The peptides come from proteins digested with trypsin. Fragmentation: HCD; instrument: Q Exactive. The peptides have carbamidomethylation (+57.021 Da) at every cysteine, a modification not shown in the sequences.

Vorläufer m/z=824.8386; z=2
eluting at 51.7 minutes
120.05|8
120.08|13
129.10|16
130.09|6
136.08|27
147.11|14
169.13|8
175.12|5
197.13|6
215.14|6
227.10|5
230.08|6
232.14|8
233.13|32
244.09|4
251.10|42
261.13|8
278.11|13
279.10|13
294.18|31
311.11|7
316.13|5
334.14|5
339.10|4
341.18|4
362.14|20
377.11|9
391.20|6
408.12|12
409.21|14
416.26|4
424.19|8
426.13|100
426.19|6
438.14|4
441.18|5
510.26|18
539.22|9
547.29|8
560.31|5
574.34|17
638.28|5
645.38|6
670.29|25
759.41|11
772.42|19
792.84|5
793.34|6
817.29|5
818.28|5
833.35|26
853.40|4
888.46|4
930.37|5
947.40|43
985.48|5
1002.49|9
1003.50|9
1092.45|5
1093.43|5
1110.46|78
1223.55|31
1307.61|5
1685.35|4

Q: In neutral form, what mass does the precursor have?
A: It comes to 1647.663 Da, via (m/z − 1.00728) × 2.

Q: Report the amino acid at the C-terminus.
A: K, lysine.

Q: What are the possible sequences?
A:
  DYM(+15.99)IYNYCTDFK, probability 0.99

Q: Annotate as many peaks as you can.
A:
- 426.13: b(3)
- 1110.46: y(8)
- 947.40: y(7)
- 251.10: a(2)
- 233.13: int. M(+15.99)I-CO
- 1223.55: y(9)
- 294.18: y(2)
- 136.08: Imm-Y
- 833.35: y(6)
- 670.29: y(5)
- 362.14: b(3)-CH4SO
- 510.26: y(4)
- 129.10: y(1)-H2O
- 147.11: y(1)
- 409.21: y(3)
- 120.08: Imm-F
- 278.11: int. YN
- 279.10: b(2)
- 408.12: b(3)-H2O
- 377.11: int. CTD
- 539.22: b(4)
- 261.13: int. M(+15.99)I
- 424.19: int. YM(+15.99)I
- 311.11: int. YM(+15.99)
- 793.34: precursor-CH4SO^2 iso1
- 130.09: y(1)-NH3
- 391.20: y(3)-H2O
- 792.84: precursor-CH4SO^2
- 441.18: int. YNY
- 930.37: y(7)-NH3
- 638.28: b(5)-CH4SO
- 1093.43: y(8)-NH3
- 1092.45: y(8)-H2O
- 438.14: int. NYC

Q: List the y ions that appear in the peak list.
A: y1, y2, y3, y4, y5, y6, y7, y8 and y9.

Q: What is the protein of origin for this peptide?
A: Probable xyloglucan endotransglucosylase/hydrolase protein 12 (XTH12, Q9FKL9, Arabidopsis thaliana), residues 261 to 272; number of other genes with the same peptide: 2.

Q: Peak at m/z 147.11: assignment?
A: The signal at m/z 147.11 is annotated y(1): the last residue (K), charge 1+.

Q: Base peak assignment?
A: That peak, m/z 426.13, is b(3): the first 3 residues (DYM), charge 1+.